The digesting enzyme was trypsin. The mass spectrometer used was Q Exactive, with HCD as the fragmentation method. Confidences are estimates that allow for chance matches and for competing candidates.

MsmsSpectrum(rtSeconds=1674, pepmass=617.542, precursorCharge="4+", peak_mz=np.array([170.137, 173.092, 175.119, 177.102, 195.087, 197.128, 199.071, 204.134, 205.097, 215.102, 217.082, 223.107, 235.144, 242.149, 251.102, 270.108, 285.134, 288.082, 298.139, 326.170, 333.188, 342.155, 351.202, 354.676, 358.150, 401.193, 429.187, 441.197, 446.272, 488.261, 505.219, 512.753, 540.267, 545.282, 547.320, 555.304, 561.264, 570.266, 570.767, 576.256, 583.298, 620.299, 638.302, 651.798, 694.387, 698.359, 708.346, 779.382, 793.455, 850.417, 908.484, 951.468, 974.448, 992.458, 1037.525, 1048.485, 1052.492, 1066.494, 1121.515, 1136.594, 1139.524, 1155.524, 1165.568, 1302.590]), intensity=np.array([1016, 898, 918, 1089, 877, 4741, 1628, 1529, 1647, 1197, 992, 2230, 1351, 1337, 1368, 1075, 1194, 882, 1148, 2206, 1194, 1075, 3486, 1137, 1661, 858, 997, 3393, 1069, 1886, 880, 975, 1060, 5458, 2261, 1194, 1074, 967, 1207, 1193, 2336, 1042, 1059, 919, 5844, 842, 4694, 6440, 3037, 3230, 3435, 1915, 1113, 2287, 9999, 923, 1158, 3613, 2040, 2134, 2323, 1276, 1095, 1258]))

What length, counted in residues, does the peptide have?
It contains 22 residues.

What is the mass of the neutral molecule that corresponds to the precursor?
2466.139 Da, which is the difference m/z − 1.00728 multiplied by 4.

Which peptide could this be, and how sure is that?
FGLQHPEGWSYVDTAAYGHFGK
Probability: 0.99

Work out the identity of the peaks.
177.102 (a_2), 204.134 (y_2), 205.097 (b_2), 342.155 (internal-GHF), 351.202 (y_3), 354.676 (y_6^2), 358.150 (internal-YGH), 429.187 (internal-AYGH), 488.261 (y_4), 505.219 (internal-YGHF), 545.282 (y_5), 555.304 (a_5), 561.264 (b_10-H2O^2), 570.266 (b_10^2), 570.767 (b_10^2+i), 583.298 (b_5), 651.798 (b_11^2), 708.346 (y_6), 779.382 (y_7), 850.417 (y_8), 951.468 (y_9), 1048.485 (y_10-H2O), 1052.492 (b_9), 1066.494 (y_10), 1121.515 (b_10-H2O), 1139.524 (b_10), 1165.568 (y_11), 1302.590 (b_11)

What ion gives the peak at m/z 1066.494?
m/z 1066.494 is labelled y_10, which refers to the last 10 residues (DTAAYGHFGK), charge 1+.

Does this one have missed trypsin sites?
None were missed.

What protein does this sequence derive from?
S-adenosylmethionine synthase (metK, B5Y952, Coprothermobacter proteolyticus), residues 356 to 377.